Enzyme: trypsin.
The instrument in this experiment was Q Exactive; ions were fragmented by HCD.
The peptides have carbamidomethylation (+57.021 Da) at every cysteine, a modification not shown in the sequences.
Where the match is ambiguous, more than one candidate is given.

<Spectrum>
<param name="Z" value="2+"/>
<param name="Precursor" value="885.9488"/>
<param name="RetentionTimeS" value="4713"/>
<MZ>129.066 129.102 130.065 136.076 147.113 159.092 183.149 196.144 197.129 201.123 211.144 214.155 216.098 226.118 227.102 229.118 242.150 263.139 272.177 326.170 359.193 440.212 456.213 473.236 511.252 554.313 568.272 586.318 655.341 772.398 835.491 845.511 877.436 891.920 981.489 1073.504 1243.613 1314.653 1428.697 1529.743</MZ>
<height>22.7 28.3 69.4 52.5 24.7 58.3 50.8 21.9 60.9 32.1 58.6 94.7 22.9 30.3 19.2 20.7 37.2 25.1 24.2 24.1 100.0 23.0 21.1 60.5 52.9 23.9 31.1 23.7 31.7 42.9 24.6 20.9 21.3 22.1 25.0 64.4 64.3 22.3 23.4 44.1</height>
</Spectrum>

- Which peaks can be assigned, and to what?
  147.113 y1 +K; 359.193 y3 +PD; 473.236 y4 +N; 586.318 y5 +L; 772.398 y6 +W; 1073.504 y8 +WD; 1243.613 y10 +GL; 1314.653 y11 +A; 1428.697 y12 +N; 1529.743 y13 +T; 242.150 b2 +QI; 129.102 y1-H2O; 456.213 y4-NH3; 326.170 b3-NH3; 440.212 b4-NH3; 511.252 b5-NH3; 568.272 b6-NH3; 981.489 b9-H2O; 214.155 a2; 877.436 prec-NH3++; 129.066 internal AG; 216.098 internal TN; 159.092 Imm-W

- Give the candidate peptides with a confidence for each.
  QITNAGLWDWLNPDK (0.99)

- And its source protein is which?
  (thale cress) hypothetical protein (AT9943_LOCUS16537, A0A7G2F0J1, Arabidopsis thaliana), residues 433 to 447 (not unique: other genes encoding it, 5).

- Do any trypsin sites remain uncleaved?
  No missed cleavages.

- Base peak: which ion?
  The peak at m/z 359.193 is y3: the last 3 residues (PDK), charge 1+.

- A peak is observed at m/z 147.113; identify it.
  Ion: y1. m/z: 147.113. Corresponds to the last residue (K), charge 1+.